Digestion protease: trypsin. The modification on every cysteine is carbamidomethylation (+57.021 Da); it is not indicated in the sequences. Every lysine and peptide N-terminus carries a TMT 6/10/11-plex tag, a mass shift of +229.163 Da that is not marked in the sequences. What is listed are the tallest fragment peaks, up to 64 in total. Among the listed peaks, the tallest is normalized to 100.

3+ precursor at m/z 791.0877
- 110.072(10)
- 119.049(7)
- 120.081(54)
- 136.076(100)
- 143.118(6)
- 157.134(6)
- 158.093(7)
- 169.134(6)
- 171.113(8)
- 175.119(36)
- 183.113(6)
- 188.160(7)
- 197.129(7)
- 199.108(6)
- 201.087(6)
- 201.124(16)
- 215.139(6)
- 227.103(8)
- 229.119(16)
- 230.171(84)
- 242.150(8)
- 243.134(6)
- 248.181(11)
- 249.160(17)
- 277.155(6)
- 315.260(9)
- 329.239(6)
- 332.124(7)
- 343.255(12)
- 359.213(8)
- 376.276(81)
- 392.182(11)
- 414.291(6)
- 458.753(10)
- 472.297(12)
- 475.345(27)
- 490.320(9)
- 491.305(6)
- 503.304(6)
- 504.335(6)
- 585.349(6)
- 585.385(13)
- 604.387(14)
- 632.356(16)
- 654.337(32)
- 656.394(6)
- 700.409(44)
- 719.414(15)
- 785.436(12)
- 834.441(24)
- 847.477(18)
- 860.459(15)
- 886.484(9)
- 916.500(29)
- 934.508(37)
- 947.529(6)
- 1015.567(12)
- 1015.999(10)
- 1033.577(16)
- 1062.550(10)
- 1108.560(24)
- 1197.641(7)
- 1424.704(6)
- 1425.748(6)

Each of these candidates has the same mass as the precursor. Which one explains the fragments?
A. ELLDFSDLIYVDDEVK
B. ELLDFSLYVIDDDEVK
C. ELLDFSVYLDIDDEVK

Candidate C. How many b and y ions does each candidate match? 11 for A, 12 for B and 14 for C.

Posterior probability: 90%
Labelled peaks: 376.28: y1, 475.35: y2, 604.39: y3, 719.41: y4, 834.44: y5, 947.53: y6, 1062.55: y7, 359.21: b1, 472.30: b2, 585.39: b3, 700.41: b4, 847.48: b5, 934.51: b6, 1033.58: b7, 916.50: b6-H2O, 1015.57: b7-H2O, 201.12: internal LD-CO, 229.12: internal LD, 249.16: internal YL-CO, 277.16: internal YL, 392.18: internal YLD, 120.08: immonium F, 136.08: immonium Y, 230.17: whole tag